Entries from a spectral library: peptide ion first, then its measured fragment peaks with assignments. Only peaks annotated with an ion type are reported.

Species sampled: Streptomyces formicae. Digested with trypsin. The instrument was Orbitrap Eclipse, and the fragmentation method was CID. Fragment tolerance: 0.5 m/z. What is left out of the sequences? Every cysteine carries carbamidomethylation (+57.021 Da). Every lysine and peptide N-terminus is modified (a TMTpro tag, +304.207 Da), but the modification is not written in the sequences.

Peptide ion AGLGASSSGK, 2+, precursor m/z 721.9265
897.52/100 <y7+>
712.93/91 <precursor-H2O++>
1067.62/90 <y9+>
546.33/72 <b3+>
674.43/67 <b5+>
769.42/56 <y5+>
376.21/50 <b1+>
682.36/39 <y4+>
508.29/38 <y2+>
433.30/30 <b2+>
761.43/29 <b6+>
595.34/28 <y3+>
1010.56/24 <y8+>
603.37/24 <b4+>
840.52/21 <y6+>
518.34/18 <a3+>
935.50/18 <b8+>
451.30/13 <y1+>
348.18/12 <a1+>
848.40/12 <b7+>
898.48/11 <y7+ 13C>
1068.45/10 <y9+ 13C>
Confidence: 0.99

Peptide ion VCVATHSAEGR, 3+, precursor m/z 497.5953
491.56/100 <precursor-H2O+++>
630.38/48 <b9++>
519.33/46 <y5+>
656.37/29 <y6+>
835.45/24 <b5+>
564.31/23 <b2+>
232.13/23 <y2+>
328.62/22 <y6++>
432.23/21 <y4+>
663.40/20 <b3+>
379.13/16 <y7++>
530.26/16 <b7++>
757.37/16 <y7+>
734.42/13 <b4+>
Confidence: 0.99

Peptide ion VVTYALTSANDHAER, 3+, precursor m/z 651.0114
838.50/100 <b5+>
899.38/94 <y8+>
1000.39/62 <y9+>
900.46/61 <y8+ 13C>
375.20/52 <y3+>
741.33/51 <y6+>
812.36/43 <y7+>
767.46/42 <b4+>
604.39/36 <b3+>
500.69/33 <y9++>
742.29/32 <y6+ 13C>
586.38/30 <b3-H2O+>
951.51/29 <b6+>
627.26/28 <y5+>
526.79/28 <b7++>
768.36/26 <b4+ 13C>
Confidence: 0.99